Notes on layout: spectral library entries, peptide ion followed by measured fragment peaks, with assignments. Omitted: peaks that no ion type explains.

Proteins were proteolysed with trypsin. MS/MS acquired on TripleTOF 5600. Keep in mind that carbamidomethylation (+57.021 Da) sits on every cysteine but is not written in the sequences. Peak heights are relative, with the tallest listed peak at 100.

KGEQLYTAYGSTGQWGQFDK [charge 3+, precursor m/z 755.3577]
136.07	31	Imm-Y
147.11	9	y1
262.14	26	y2
409.20	24	y3
537.27	15	y4
556.31	13	b5
594.29	55	y5
641.30	18	b12-H2O++
719.37	24	b6
780.37	47	y6
820.41	31	b7
874.41	11	b8-NH3
891.45	100	b8
948.43	7	y8-NH3
965.45	47	y8
993.45	7	b18-NH3++
1001.97	7	b18++
1054.51	13	b9
1059.98	9	y19-NH3++
1066.49	16	y9
1153.53	11	y10
1180.55	9	b11-H2O
1192.53	7	y11-H2O
1210.55	33	y11
1373.60	4	y12
1484.73	12	b14
1670.79	9	b15
Probability correct: 99%

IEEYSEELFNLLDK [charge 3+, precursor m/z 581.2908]
136.08	15	Imm-Y
147.11	11	y1
215.14	15	a2
243.13	33	b2
244.12	15	y2-H2O
262.14	48	y2
372.17	18	b3
375.21	42	y6++
431.75	11	y7++
602.35	39	y5
604.27	11	b5-H2O
733.30	11	b6-H2O
749.43	100	y6
751.30	15	b6
852.36	7	a7
862.50	26	y7
880.34	45	b7
993.44	7	b8
1236.52	4	b10-H2O
Probability correct: 99%

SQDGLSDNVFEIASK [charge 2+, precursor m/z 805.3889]
129.10	2	y1-H2O
130.09	2	y1-NH3
199.07	2	b2-NH3
216.10	11	b2
234.15	4	y2
305.18	10	y3
329.15	2	internal DNV
371.13	3	b4-NH3
388.15	3	b4
418.27	7	y4
483.22	2	b5-H2O
484.20	4	b5-NH3
501.23	7	b5
547.30	3	y5
694.37	8	y6
793.44	2	y7
796.39	6	precursor-H2O++
907.49	5	y8
1022.52	13	y9
1109.56	27	y10
1222.64	3	y11
1279.66	7	y12
1287.58	1	b12-H2O
1305.58	4	b12
1376.63	2	b13
1377.66	1	y13-NH3
1394.67	17	y13
1445.67	1	b14-H2O
1609.78	100	precursor
Probability correct: 99%

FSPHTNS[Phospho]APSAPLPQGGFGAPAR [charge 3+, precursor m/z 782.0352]
226.12	7	internal GAP
343.21	12	y3
470.74	5	y10-NH3++
471.27	11	y5
588.78	5	b12-H3PO4++
618.34	4	y6
675.36	10	y7
684.31	3	b6
694.31	5	b13++
711.88	4	y15++
732.38	45	y8
824.37	24	b8-H3PO4
843.42	10	y9-NH3
860.44	12	y9
922.35	6	b8
957.49	100	y10
1070.57	7	y11
1079.49	13	b11-H3PO4
1159.45	9	b11-H2O
1167.63	11	y12
1177.46	18	b11
1289.63	7	b13-H3PO4
1387.60	32	b13
2344.10	49	precursor
Probability correct: 85%
Close rivals: FS[Phospho]PHTNSAPSAPLPQGGFGAPAR - 10%

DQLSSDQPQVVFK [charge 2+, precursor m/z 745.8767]
226.12	14	internal QP
227.06	9	b2-NH3
244.09	100	b2
357.18	25	b3
393.25	25	y3
424.25	12	internal PQVV
444.20	19	b4
492.33	16	y4
646.26	7	b6
717.44	55	y6
736.88	11	precursor-H2O++
774.31	18	b7
845.48	19	y7
960.50	12	y8
1047.54	41	y9
1098.49	22	b10
1116.59	9	y10-H2O
1134.57	86	y10
1179.55	5	b11-H2O
1197.58	10	b11
1229.62	3	y11-H2O
1247.65	36	y11
Probability correct: 99%